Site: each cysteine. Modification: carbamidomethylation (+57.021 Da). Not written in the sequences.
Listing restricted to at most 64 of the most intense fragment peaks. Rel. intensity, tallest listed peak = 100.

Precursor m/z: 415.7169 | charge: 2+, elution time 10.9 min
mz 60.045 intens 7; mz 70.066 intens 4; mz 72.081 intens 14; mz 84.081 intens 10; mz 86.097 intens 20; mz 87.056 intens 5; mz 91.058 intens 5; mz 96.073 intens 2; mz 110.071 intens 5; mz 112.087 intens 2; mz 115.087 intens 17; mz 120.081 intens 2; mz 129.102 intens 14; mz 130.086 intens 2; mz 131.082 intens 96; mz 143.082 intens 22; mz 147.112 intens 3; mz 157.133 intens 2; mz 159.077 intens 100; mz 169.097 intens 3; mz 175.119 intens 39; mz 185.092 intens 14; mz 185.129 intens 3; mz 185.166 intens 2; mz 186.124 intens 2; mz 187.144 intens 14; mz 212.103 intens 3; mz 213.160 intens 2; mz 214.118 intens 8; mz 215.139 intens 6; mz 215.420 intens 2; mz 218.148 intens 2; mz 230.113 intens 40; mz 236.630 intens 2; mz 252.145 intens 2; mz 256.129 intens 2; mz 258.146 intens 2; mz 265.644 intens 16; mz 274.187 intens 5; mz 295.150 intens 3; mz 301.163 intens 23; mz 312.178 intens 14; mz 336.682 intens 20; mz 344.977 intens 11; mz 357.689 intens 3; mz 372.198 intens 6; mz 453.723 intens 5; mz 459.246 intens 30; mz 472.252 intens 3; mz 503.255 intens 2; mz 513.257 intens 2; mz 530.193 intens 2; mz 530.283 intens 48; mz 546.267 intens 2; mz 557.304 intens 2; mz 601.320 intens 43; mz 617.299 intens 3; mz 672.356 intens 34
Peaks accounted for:
ion	m/z
y1	175.119
y2	312.178
y3	459.246
y4	530.283
y4^2	265.644
y5	601.320
y5^2	301.163
y6	672.356
y6^2	336.682
y7^2	372.198
b2	159.077
b3	230.113
y2-17	295.150
y4-17	513.257
b3-18	212.103
a1	60.045
a2	131.082
int AA-28	115.087
int AA	143.082
int AAA	214.118
immonium H	110.071
immonium R-17	112.087
immonium F	120.081
Peptide matches: {"SAAAAFHR": 0.99}
Molecular formula: C36H55N13O10; Calculated monoisotopic mass: 829.4195 Da; Mass error: -0.3 ppm; Cleavages seen: 7 of 7; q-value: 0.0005; Precursor neutral mass: 829.419 Da; Stretches of unproven order: none

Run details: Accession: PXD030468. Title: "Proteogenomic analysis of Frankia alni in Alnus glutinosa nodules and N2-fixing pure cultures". Species sampled: Frankia alni. The sample: strain: ACN14a. Protease: trypsin. Measured on Q Exactive HF.